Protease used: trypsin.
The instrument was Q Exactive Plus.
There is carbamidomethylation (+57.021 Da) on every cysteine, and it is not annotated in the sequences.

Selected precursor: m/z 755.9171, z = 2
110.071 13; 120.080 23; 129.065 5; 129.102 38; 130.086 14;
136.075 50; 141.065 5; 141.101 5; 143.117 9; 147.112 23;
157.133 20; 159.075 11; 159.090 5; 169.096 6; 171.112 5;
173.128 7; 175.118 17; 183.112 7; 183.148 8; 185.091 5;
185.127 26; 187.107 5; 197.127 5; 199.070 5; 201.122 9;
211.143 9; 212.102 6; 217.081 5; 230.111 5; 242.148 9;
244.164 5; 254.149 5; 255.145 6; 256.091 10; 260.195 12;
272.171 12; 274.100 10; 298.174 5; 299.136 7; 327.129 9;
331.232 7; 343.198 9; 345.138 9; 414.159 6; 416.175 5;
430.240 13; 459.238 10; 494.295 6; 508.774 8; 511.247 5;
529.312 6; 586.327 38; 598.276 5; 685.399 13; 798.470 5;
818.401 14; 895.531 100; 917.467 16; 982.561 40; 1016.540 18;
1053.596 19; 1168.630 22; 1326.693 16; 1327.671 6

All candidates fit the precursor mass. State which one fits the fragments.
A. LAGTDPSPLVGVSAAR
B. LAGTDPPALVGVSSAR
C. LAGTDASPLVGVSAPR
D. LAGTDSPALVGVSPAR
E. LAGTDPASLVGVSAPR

Option C. Series b and y, matched ions: 7 for A, 7 for B, 15 for C, 12 for D and 13 for E.

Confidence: 99%
Ions assigned: {"175.118": "y1", "272.171": "y2", "430.240": "y4", "529.312": "y5", "586.327": "y6", "685.399": "y7", "798.470": "y8", "895.531": "y9", "982.561": "y10", "1053.596": "y11", "1326.693": "y14", "185.127": "b2", "242.148": "b3", "343.198": "b4", "1168.630": "b13", "255.145": "y2-NH3", "511.247": "b6-H2O", "598.276": "b7-H2O", "157.133": "a2", "129.065": "int AG", "141.065": "int GT-H2O", "141.101": "int AP-CO", "159.075": "int GT", "169.096": "int AP", "183.148": "int PL-CO", "185.091": "int SP", "187.107": "int VS", "199.070": "int TD-H2O", "211.143": "int PL", "212.102": "int AGT-H2O", "217.081": "int TD", "230.111": "int AGT", "256.091": "int GTD-H2O", "274.100": "int GTD", "298.174": "int SPL", "345.138": "int AGTD"}